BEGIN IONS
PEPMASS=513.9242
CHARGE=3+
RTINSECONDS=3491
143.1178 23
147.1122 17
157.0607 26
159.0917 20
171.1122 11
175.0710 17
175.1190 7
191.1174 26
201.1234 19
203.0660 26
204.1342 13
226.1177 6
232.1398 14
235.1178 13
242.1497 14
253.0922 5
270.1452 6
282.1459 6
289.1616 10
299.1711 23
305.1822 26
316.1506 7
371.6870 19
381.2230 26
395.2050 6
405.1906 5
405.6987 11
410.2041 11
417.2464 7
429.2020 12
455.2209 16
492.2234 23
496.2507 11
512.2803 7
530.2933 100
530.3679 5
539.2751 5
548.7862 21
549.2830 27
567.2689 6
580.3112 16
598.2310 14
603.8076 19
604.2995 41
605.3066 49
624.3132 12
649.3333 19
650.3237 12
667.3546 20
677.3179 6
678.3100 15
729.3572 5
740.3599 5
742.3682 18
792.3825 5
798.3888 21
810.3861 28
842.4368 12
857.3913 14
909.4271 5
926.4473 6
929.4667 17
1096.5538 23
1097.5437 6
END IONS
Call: SDIQGLQMHPQTGK (confidence 99%)
Formula: C64H106N20O22S
Precursor mass error: -0.2 ppm
Intensity explained: 53%
Peak assignments:
mz,ion
143.1178,internal-GL-CO
147.1122,y1
171.1122,internal-GL
175.0710,a2
203.0660,b2
204.1342,y2
226.1177,internal-PQ
235.1178,internal-HP
242.1497,internal-IQ
299.1711,internal-IQG
305.1822,y3
316.1506,b3
455.2209,y8-NH3^2+
512.2803,y5-H2O
530.2933,y5
548.7862,y10^2+
549.2830,y10^2+ isotope
603.8076,y11-H2O^2+
604.2995,y11-NH3^2+
649.3333,y6-H2O
650.3237,y6-NH3
667.3546,y6
742.3682,b7
798.3888,y7
909.4271,y8-NH3
926.4473,y8
1096.5538,y10
Likely interfering peptide: AFWQDPHK/2 at m/z 514.75, with y3 381.2230, b3 405.1906, y4 496.2507, y5 624.3132, y6 810.3861

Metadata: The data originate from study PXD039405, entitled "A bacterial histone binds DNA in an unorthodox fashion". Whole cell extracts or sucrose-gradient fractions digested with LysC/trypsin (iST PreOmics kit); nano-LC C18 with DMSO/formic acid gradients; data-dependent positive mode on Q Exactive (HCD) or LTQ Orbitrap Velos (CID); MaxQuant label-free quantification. Cleavage enzyme: trypsin. Fragmentation technique: HCD.